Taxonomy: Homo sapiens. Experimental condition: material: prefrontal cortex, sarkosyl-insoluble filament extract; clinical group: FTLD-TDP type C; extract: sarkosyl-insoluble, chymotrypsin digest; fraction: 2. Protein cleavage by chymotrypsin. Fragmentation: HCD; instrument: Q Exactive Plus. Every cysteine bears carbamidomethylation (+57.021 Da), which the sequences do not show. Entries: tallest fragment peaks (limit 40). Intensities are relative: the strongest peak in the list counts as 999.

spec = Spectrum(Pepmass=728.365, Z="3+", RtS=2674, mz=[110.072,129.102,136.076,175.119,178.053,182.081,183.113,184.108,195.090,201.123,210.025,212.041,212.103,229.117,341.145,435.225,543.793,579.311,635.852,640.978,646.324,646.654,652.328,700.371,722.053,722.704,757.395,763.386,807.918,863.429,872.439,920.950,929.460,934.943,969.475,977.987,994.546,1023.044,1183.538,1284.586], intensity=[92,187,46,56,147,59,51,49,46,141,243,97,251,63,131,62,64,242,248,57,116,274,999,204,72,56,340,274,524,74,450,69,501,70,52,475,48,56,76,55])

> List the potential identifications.
- LDPNETNEIANANSRQQIR 99%

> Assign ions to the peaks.
| m/z | ion |
|---|---|
| 175.119 | y_1 |
| 184.108 | internal PN-CO |
| 201.123 | a_2 |
| 212.103 | internal PN |
| 229.117 | b_2 |
| 341.145 | internal PNE |
| 543.793 | y_9^2 |
| 579.311 | y_10^2 |
| 635.852 | y_11^2 |
| 652.328 | y_17^3 |
| 700.371 | y_12^2 |
| 757.395 | y_13^2 |
| 807.918 | y_14^2 |
| 863.429 | y_15-H2O^2 |
| 872.439 | y_15^2 |
| 920.950 | y_16-NH3^2 |
| 929.460 | y_16^2 |
| 969.475 | y_17-NH3^2 |
| 977.987 | y_17^2 |